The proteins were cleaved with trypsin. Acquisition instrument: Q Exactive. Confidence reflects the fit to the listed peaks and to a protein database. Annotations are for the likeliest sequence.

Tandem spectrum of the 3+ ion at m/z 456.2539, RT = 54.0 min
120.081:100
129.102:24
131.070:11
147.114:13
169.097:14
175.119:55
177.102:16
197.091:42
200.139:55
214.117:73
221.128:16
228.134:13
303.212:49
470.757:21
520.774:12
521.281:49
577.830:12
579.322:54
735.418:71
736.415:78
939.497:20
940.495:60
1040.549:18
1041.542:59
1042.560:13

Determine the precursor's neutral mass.
1365.740 Da. Working: subtract the proton mass 1.00728 from the m/z, then multiply by 3.

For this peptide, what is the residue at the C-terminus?
The residue is arginine (R).

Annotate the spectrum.
imm(F): 120.081
y1+: 175.119
b2-NH3+: 197.091
internal-NI-CO: 200.139
b2+: 214.117
internal-NI: 228.134
y2+: 303.212
y9++: 520.774
y4+: 579.322
y6+: 735.418
y8+: 939.497
y9+: 1040.549

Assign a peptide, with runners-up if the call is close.
VNITGFGVFEKR
Confidence: 99%
Competing matches: -